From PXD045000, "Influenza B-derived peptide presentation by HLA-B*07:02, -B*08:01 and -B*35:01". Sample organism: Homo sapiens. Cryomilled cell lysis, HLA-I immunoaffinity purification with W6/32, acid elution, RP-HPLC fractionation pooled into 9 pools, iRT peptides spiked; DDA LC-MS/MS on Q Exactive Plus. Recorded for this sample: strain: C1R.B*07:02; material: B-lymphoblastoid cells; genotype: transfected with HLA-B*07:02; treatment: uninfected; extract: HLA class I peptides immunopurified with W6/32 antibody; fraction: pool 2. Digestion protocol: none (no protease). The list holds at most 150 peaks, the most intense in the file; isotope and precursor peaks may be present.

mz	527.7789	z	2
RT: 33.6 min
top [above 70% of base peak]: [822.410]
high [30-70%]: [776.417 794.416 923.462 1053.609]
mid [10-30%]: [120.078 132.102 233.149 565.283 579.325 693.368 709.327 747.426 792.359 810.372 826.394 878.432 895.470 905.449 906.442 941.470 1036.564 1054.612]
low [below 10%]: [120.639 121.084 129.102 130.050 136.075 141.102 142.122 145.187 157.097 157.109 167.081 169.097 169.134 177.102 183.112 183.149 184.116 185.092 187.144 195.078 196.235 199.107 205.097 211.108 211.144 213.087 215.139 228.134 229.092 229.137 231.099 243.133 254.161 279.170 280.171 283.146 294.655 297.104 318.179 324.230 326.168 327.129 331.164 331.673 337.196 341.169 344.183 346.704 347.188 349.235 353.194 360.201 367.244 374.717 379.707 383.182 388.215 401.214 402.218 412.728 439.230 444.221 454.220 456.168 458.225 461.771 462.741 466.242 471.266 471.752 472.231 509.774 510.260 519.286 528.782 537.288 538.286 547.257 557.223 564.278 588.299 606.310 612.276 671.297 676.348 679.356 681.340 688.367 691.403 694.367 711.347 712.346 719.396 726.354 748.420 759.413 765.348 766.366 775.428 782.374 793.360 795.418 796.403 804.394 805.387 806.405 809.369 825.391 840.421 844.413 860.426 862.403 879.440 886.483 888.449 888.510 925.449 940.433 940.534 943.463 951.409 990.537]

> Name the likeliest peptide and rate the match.
LPRPDNETL
How sure: 0.99

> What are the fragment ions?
{"132.102": "y1", "183.149": "a2", "185.092": "int. PD-CO", "211.144": "b2", "213.087": "int. PD", "215.139": "y2-H2O", "231.099": "int. ET", "233.149": "y2", "254.161": "int. PR", "327.129": "int. PDN", "344.183": "y3-H2O", "347.188": "b6++", "349.235": "b3-H2O", "367.244": "b3", "458.225": "y4-H2O", "466.242": "int. PRPD", "557.223": "int. PDNET", "579.325": "b5", "676.348": "b6-NH3", "693.368": "b6", "694.367": "b6 M+1", "709.327": "int. PRPDNE", "794.416": "a7", "795.418": "a7 M+1", "804.394": "b7-H2O", "805.387": "b7-NH3", "822.410": "b7", "844.413": "y7", "905.449": "b8-H2O", "923.462": "b8", "941.470": "y8"}

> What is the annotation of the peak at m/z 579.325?
The identity of the m/z 579.325 peak is b5: the first 5 residues (LPRPD), charge 1+.

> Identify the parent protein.
Phosphorylase b kinase regulatory subunit beta (PHKB, Q93100), residues 37 to 45.

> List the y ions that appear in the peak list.
y1, y2, y7 and y8.